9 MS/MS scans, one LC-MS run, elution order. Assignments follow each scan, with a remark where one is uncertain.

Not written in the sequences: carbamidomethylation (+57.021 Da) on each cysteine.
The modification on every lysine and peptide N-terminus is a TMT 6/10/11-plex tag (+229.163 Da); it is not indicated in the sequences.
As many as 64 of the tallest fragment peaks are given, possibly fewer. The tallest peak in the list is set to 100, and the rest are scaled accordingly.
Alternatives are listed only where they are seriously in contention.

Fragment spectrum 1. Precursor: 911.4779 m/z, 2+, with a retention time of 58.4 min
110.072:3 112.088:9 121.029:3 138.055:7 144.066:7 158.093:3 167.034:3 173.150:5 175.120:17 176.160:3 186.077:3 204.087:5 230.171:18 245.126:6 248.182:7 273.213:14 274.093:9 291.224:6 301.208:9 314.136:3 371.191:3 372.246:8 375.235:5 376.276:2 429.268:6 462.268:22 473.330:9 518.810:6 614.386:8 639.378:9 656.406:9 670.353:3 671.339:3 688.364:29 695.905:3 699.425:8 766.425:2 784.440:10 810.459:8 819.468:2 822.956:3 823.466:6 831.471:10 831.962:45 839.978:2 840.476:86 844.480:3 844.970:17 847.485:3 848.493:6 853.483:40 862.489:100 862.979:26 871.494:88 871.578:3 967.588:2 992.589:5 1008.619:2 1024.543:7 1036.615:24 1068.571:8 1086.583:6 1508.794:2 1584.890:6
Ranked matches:
1) AAGARPLTS(+79.97)PESLSR - secure, 99%
PTMs: phosphorylation on S9
Formula: C71[13C]4H130N22[15N]O27P
Share of listed intensity explained: 39%
Residues whose order the peaks leave open: A4-R5, P6-T8, P10-E11, L13-S14
Peak assignments: 112.088 -> imm R-NH3, 158.093 -> y1-NH3, 175.120 -> y1, 230.171 -> intact tag, 245.126 -> y2-NH3, 273.213 -> a1, 301.208 -> b1, 314.136 -> internal PES, 372.246 -> b2, 375.235 -> y3, 429.268 -> b3, 462.268 -> y4, 518.810 -> b9-H3PO4²⁺, 639.378 -> b5-NH3, 656.406 -> b5, 670.353 -> y6-H2O, 671.339 -> y6-NH3, 688.364 -> y6, 862.489 -> p-H3PO4²⁺, 967.588 -> b8, 1036.615 -> b9-H3PO4, 1068.571 -> y10-H3PO4

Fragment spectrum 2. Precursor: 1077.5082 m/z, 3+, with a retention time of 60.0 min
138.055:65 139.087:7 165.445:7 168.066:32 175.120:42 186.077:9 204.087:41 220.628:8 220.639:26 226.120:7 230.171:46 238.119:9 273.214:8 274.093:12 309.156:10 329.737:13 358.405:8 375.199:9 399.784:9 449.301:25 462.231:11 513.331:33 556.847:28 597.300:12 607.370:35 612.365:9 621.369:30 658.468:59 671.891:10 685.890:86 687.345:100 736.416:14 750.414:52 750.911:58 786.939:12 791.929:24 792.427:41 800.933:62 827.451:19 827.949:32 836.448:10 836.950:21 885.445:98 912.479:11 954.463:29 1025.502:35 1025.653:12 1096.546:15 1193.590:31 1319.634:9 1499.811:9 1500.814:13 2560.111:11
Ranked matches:
1) AKPAAQSEEETATS(+79.97)PAAS(+79.97)PTPQSAER - uncertain, 60%
2) AKPAAQSEEET(+79.97)ATSPAAS(+79.97)PTPQSAER - outside chance, 30%
3) AKPAAQSEEETAT(+79.97)SPAAS(+79.97)PTPQSAER - outside chance, 5%
Positional isomers that this scan does not fully resolve.
Peak assignments, taking the likeliest candidate: 175.120 -> y1, 226.120 -> internal PQ, 230.171 -> intact tag, 273.214 -> a1, 329.737 -> b2²⁺, 375.199 -> y3, 449.301 -> b5²⁺, 462.231 -> y4, 513.331 -> b6²⁺, 556.847 -> b7²⁺, 597.300 -> y12-H3PO4²⁺, 612.365 -> b8-H2O²⁺, 621.369 -> b8²⁺, 658.468 -> b2, 685.890 -> b9²⁺, 687.345 -> y6, 750.414 -> b10²⁺, 750.911 -> b10²⁺ isotope, 791.929 -> b11-H2O²⁺, 792.427 -> b11-NH3²⁺, 800.933 -> b11²⁺, 827.451 -> b12-H2O²⁺, 827.949 -> b12-H2O²⁺ isotope, 836.448 -> b12²⁺, 885.445 -> y8, 954.463 -> y9-H3PO4, 1025.502 -> y10-H3PO4, 1025.653 -> b6, 1096.546 -> y11-H3PO4, 1193.590 -> y12-H3PO4, 1499.811 -> b10, 1500.814 -> b10 isotope

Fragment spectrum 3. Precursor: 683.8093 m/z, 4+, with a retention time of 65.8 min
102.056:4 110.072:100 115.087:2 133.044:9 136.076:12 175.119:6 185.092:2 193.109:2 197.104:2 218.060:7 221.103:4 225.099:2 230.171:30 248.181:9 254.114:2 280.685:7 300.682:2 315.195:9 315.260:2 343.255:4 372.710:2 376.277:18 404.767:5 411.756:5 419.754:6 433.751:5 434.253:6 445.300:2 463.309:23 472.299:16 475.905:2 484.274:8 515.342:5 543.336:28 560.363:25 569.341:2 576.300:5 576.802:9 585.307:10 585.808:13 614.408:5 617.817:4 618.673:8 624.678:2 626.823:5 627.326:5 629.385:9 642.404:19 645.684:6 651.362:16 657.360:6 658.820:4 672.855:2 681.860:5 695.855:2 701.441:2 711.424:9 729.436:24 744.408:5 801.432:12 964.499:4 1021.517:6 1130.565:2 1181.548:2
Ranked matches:
1) LEAVSHTSDM(+15.99)HCGYGDS(+79.97)PSK - secure, 99%
PTMs: oxidation on M10 and phosphorylation on S17
Formula: C105[13C]8H177N28[15N]2O42PS2
Share of listed intensity explained: 79%
Residues whose order the peaks leave open: S8-D9, H11-S17
Peak assignments: 102.056 -> imm E, 110.072 -> imm H, 133.044 -> imm C(cam), 136.076 -> imm Y, 185.092 -> internal PS, 197.104 -> internal SH-CO, 218.060 -> internal CG, 225.099 -> internal SH, 230.171 -> intact tag, 280.685 -> y3²⁺, 315.195 -> y4-H3PO4²⁺, 315.260 -> a1, 343.255 -> b1, 372.710 -> y5-H3PO4²⁺, 376.277 -> y1, 433.751 -> b6²⁺, 434.253 -> b6²⁺ isotope, 445.300 -> y2-H2O, 463.309 -> y2, 472.299 -> b2, 484.274 -> b7²⁺, 515.342 -> a3, 543.336 -> b3, 560.363 -> y3, 576.300 -> b9-H2O²⁺, 585.307 -> b9²⁺, 585.808 -> b9²⁺ isotope, 614.408 -> a4, 629.385 -> y4-H3PO4, 642.404 -> b4, 658.820 -> b10²⁺, 701.441 -> a5, 711.424 -> b5-H2O, 729.436 -> b5, 744.408 -> y5-H3PO4, 801.432 -> y6-H3PO4, 964.499 -> y7-H3PO4, 1021.517 -> y8-H3PO4, 1181.548 -> y9-H3PO4

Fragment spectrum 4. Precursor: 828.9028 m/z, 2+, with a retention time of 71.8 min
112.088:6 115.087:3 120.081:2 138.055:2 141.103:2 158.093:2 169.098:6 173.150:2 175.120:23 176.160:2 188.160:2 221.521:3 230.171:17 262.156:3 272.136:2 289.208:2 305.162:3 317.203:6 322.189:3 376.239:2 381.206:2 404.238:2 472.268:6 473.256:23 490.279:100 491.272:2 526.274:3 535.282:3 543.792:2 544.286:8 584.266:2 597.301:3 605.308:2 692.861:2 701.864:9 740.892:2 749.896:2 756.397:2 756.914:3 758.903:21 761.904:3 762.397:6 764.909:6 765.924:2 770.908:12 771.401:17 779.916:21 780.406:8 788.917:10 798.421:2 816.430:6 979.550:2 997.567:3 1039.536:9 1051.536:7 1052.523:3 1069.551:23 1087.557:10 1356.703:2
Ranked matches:
1) SSS(+79.97)PLDRDPAFR - secure, 98%
PTMs: phosphorylation on S3
Formula: C65[13C]4H111N19[15N]O25P
Share of listed intensity explained: 61%
Residues whose order the peaks leave open: P4-D6, P9-A10
Peak assignments: 112.088 -> imm R-NH3, 120.081 -> imm F, 141.103 -> internal PA-CO, 158.093 -> y1-NH3, 169.098 -> internal PA, 175.120 -> y1, 230.171 -> intact tag, 272.136 -> internal DR, 289.208 -> a1, 305.162 -> y2-NH3, 317.203 -> b1, 322.189 -> y2, 376.239 -> a2, 381.206 -> y6²⁺, 404.238 -> b2, 472.268 -> y4-H2O, 473.256 -> b3-H3PO4, 490.279 -> y4, 535.282 -> b8-H3PO4²⁺, 543.792 -> y9²⁺, 584.266 -> b8²⁺, 597.301 -> internal PLDRD, 605.308 -> y5, 692.861 -> b11-H3PO4²⁺, 779.916 -> p-H3PO4²⁺, 798.421 -> b6-H3PO4, 1069.551 -> b8-H3PO4

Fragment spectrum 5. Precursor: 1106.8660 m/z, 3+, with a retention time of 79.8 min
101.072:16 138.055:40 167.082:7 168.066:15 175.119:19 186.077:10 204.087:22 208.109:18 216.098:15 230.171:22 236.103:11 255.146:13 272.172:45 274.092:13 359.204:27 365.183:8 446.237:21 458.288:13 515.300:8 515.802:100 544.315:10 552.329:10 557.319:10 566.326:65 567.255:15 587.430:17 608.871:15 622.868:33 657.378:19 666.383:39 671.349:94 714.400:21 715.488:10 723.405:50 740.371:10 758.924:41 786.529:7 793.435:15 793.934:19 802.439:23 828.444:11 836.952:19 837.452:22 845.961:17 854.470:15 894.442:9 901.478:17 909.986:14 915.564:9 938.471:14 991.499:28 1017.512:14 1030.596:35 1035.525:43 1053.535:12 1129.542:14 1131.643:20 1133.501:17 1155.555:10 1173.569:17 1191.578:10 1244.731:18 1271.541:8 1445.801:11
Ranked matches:
1) KQAEDTISNASSQLSS(+79.97)PPTS(+79.97)PQSSPR - probable, 90%
PTMs: phosphorylation on S16 and phosphorylation on S20
Formula: C126[13C]8H224N36[15N]2O55P2
Share of listed intensity explained: 75%
Residues whose order the peaks leave open: L14-S16, P17-S20, P21-Q22
Peak assignments: 101.072 -> imm Q, 175.119 -> y1, 216.098 -> internal SQ, 230.171 -> intact tag, 255.146 -> y2-NH3, 272.172 -> y2, 359.204 -> y3, 446.237 -> y4, 458.288 -> b4²⁺, 515.802 -> b5²⁺, 557.319 -> b6-H2O²⁺, 566.326 -> b6²⁺, 567.255 -> y10²⁺, 587.430 -> b1, 622.868 -> b7²⁺, 657.378 -> b8-H2O²⁺, 666.383 -> b8²⁺, 671.349 -> y6, 714.400 -> b9-H2O²⁺, 715.488 -> b2, 723.405 -> b9²⁺, 740.371 -> y7-H3PO4, 758.924 -> b10²⁺, 786.529 -> b3, 793.435 -> b11-H2O²⁺, 793.934 -> b11-NH3²⁺, 802.439 -> b11²⁺, 836.952 -> b12-H2O²⁺, 837.452 -> b12-H2O²⁺ isotope, 845.961 -> b12²⁺, 901.478 -> b13-NH3²⁺, 909.986 -> b13²⁺, 915.564 -> b4, 938.471 -> y9-H3PO4, 1030.596 -> b5, 1035.525 -> y10-H3PO4, 1131.643 -> b6, 1133.501 -> y10, 1244.731 -> b7, 1445.801 -> b9

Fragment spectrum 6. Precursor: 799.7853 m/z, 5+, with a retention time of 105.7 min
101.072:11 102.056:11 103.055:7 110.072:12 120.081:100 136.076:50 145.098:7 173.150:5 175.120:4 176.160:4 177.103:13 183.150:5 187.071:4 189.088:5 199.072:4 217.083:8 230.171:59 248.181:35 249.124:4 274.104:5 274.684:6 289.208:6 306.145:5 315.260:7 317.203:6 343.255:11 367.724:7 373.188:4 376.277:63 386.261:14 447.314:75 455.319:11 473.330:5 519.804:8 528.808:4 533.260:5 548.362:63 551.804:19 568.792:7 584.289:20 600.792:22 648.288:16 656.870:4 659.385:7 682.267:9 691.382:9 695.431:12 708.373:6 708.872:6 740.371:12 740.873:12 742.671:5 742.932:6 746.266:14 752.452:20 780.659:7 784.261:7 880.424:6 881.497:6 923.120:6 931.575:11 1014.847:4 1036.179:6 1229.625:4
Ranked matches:
1) SM(+15.99)S(+79.97)DPKPLS(+79.97)PTADESSRAPFQYSEGFTAK - favoured, 75%
Peak assignments: 101.072 -> imm Q, 102.056 -> imm E, 120.081 -> imm F, 136.076 -> imm Y, 187.071 -> internal AD, 189.088 -> internal ES-CO, 199.072 -> internal ES-H2O, 217.083 -> internal ES, 230.171 -> intact tag, 249.124 -> internal FT, 274.104 -> internal SEG, 274.684 -> y3²⁺, 289.208 -> a1, 306.145 -> internal GFT, 317.203 -> b1, 367.724 -> y5-H2O²⁺, 373.188 -> internal PFQ, 376.277 -> y1, 447.314 -> y2, 455.319 -> internal PK, 533.260 -> b3-H3PO4, 548.362 -> y3, 551.804 -> b6-H3PO4²⁺, 600.792 -> b6²⁺, 648.288 -> b4-H3PO4, 656.870 -> b8-H3PO4²⁺, 682.267 -> b4-CH4SO, 695.431 -> y4, 740.371 -> b9-H3PO4²⁺, 740.873 -> b9-H3PO4²⁺ isotope, 746.266 -> b4, 752.452 -> y5, 881.497 -> y6

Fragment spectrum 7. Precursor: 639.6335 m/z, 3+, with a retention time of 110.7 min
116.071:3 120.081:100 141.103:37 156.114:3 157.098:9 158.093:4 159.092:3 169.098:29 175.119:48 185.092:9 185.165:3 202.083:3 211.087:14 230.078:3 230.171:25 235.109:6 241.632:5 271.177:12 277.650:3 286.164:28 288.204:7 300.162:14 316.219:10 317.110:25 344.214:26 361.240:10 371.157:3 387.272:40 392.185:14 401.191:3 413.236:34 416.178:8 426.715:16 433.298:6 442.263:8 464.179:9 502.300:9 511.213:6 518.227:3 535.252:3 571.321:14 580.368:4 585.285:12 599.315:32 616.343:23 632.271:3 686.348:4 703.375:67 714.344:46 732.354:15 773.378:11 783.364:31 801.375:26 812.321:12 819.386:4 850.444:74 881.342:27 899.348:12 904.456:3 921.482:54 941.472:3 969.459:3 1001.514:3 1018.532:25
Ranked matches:
1) NS(+79.97)WDSPAFSNDVIR - secure, 99%
PTMs: phosphorylation on S2
Formula: C78[13C]4H123N21[15N]O29P
Share of listed intensity explained: 81%
Residues whose order the peaks leave open: W3-D4
Peak assignments: 120.081 -> imm F, 141.103 -> internal PA-CO, 157.098 -> internal SP-CO, 158.093 -> y1-NH3, 159.092 -> imm W, 169.098 -> internal PA, 175.119 -> y1, 185.092 -> internal SP, 202.083 -> internal SN, 230.078 -> internal ND, 230.171 -> intact tag, 235.109 -> internal FS, 271.177 -> y2-NH3, 288.204 -> y2, 300.162 -> y5-NH3²⁺, 316.219 -> a1, 317.110 -> internal SND, 344.214 -> b1, 371.157 -> internal DSPA, 387.272 -> y3, 413.236 -> b2-H3PO4, 416.178 -> internal SNDV, 464.179 -> internal FSND, 502.300 -> y4, 511.213 -> b2, 599.315 -> b3-H3PO4, 616.343 -> y5, 632.271 -> internal PAFSND, 686.348 -> y6-NH3, 703.375 -> y6, 714.344 -> b4-H3PO4, 801.375 -> b5-H3PO4, 812.321 -> b4, 850.444 -> y7, 881.342 -> b5-H2O, 899.348 -> b5, 904.456 -> y8-NH3, 921.482 -> y8, 969.459 -> b7-H3PO4, 1001.514 -> y9-NH3, 1018.532 -> y9

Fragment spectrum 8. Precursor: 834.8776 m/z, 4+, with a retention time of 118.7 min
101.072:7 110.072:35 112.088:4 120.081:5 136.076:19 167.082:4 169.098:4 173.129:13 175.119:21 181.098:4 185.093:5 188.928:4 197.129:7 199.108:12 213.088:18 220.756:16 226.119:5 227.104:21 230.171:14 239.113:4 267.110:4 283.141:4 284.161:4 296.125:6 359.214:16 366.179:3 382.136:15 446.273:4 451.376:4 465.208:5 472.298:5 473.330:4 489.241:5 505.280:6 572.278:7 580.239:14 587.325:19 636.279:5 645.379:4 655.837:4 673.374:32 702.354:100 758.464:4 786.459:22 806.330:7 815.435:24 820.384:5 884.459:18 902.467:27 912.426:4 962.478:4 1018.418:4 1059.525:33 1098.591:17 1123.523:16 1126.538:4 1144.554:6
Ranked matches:
1) ELDDISLT(+79.97)PDPEPTHEDPNYLM(+15.99)ANER - probable, 85%
PTMs: phosphorylation on T8 and oxidation on M22
Formula: C136[13C]4H216N34[15N]O55PS
Share of listed intensity explained: 72%
Residues whose order the peaks leave open: L7-D17, P18-N19, Y20-L21, A23-E25
Peak assignments: 110.072 -> imm H, 112.088 -> imm R-NH3, 136.076 -> imm Y, 175.119 -> y1, 181.098 -> internal PT-H2O, 185.093 -> internal PD-CO, 199.108 -> internal PT, 213.088 -> internal PD, 227.104 -> internal PE, 230.171 -> intact tag, 239.113 -> internal TH, 267.110 -> internal HE, 359.214 -> b1, 366.179 -> y6-H2O²⁺, 382.136 -> internal SLT(+79.97), 465.208 -> internal EPTH, 472.298 -> b2, 489.241 -> y4, 572.278 -> y5-CH4SO, 580.239 -> internal PTHED, 587.325 -> b3, 636.279 -> y5, 702.354 -> b4, 815.435 -> b5, 884.459 -> b6-H2O, 902.467 -> b6, 912.426 -> y7, 1059.525 -> y9-CH4SO, 1098.591 -> b8-H3PO4, 1123.523 -> y9

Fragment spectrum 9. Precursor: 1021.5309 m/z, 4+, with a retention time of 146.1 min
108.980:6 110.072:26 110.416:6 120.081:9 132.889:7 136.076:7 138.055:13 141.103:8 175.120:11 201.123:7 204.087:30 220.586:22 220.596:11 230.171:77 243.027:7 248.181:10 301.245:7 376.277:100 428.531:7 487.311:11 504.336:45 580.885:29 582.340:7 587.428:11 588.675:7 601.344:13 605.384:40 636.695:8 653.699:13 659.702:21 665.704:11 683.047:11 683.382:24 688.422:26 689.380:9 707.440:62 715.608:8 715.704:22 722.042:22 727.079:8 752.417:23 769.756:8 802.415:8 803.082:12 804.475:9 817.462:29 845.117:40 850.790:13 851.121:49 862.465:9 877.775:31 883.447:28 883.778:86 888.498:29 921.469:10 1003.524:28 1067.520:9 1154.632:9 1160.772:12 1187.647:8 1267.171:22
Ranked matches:
1) KKSEPSS(+79.97)PDHGSSAIEQDLAALDAEM(+15.99)TQK - favoured, 75%
2) KKSEPS(+79.97)SPDHGSSAIEQDLAALDAEM(+15.99)TQK - outside chance, 10%
Positional isomers that this scan does not fully resolve.
Peak assignments, taking the likeliest candidate: 110.072 -> imm H, 230.171 -> intact tag, 376.277 -> y1, 487.311 -> y2-NH3, 504.336 -> y2, 580.885 -> b4²⁺, 587.428 -> b1, 605.384 -> y3, 688.422 -> y4-CH4SO, 707.440 -> b7-H3PO4²⁺, 752.417 -> y4, 802.415 -> b16³⁺, 817.462 -> y5-CH4SO, 845.117 -> b17³⁺, 862.465 -> b9²⁺, 883.447 -> b18³⁺, 888.498 -> y6-CH4SO, 1003.524 -> y7-CH4SO, 1067.520 -> y7, 1160.772 -> b4, 1187.647 -> y9-CH4SO, 1267.171 -> b17²⁺

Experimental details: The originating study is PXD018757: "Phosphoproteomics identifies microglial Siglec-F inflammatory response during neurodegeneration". Taxon: Mus musculus. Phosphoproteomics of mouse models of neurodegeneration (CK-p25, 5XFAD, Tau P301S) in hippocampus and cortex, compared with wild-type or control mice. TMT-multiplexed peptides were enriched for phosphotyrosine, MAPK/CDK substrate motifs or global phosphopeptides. The sample: method: TMT labelled, phosphopeptide enrichment, LC-MS/MS. Proteolysis: trypsin. Fragmentation was carried out by HCD.